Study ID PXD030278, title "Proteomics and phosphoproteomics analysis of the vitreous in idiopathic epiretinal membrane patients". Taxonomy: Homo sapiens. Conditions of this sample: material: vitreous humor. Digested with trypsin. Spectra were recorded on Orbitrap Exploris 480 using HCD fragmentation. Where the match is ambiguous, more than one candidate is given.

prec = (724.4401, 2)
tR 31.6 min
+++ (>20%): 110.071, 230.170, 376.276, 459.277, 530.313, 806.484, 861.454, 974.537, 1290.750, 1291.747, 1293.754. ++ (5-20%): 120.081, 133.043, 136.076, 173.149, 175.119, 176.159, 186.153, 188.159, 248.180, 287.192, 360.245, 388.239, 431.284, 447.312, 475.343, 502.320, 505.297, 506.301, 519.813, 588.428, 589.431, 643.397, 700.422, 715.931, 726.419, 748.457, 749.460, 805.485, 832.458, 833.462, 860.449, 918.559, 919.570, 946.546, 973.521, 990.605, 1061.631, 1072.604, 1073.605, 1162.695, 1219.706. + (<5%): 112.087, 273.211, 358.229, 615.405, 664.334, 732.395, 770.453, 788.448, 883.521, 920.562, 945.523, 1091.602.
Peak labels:
| m/z | ion |
|---|---|
| 230.170 | tag ion |
| 376.276 | y1 |
| 530.313 | b4 |
| 459.277 | b3 |
| 643.397 | b5 |
| 805.485 | y5 |
| 475.343 | y2 |
| 388.239 | b2 |
| 860.449 | b7 |
| 700.422 | b6 |
| 502.320 | a4 |
| 715.931 | parent-NH3++ |
| 287.192 | b1 |
| 360.245 | a2 |
| 832.458 | a7 |
| 918.559 | y6 |
| 133.043 | imm. C(cam) |
| 1072.604 | b9 |
| 748.457 | y4 |
| 431.284 | a3 |
| 588.428 | y3 |
| 615.405 | a5 |
| 788.448 | y5-NH3 |
Peptide call: (+229.16)-GTAALGC(+57.02)LVK(+229.16) - 0.99
Mass error: +1.5 ppm
Bonds covered: 9 of 9
Specificity: one end was not made by the enzyme
Residues whose order the peaks leave open: none